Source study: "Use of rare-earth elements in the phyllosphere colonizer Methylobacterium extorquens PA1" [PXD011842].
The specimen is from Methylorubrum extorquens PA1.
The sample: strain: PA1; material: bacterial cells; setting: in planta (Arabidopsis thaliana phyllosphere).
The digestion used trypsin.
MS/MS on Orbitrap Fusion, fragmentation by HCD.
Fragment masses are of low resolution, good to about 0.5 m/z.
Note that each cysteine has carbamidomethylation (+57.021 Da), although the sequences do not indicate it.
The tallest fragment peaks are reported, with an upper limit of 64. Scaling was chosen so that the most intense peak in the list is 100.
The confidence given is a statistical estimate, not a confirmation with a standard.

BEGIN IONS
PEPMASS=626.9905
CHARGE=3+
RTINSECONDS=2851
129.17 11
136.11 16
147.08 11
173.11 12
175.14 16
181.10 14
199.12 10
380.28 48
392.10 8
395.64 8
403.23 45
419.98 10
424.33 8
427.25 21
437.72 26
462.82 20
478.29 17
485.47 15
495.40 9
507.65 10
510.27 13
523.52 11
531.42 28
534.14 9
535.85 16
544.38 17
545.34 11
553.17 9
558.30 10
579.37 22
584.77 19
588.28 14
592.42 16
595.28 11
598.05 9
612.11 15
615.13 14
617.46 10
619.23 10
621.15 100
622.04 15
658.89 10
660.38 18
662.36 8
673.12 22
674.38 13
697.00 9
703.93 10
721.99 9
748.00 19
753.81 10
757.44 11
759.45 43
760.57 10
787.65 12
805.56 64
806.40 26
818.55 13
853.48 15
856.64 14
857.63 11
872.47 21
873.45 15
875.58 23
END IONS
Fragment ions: 175.14 y1 +R | 662.36 y5 | 759.45 y6 +P | 380.28 y6^2 | 818.55 b8 | 531.42 y4 or y9^2 | 875.58 b9 or y16^2 | 621.15 precursor-H2O^3 | 136.11 imm. Y | 760.57 y6 isotope
Peptide call: EGVKYVAAGMNPMDLKR (probable, 90%)
PTMs: none
Molecular formula: C81H135N23O24S2
Calculated monoisotopic mass: 1877.9492 Da
Share of listed intensity explained: 27%
Measured neutral mass: 1877.950 Da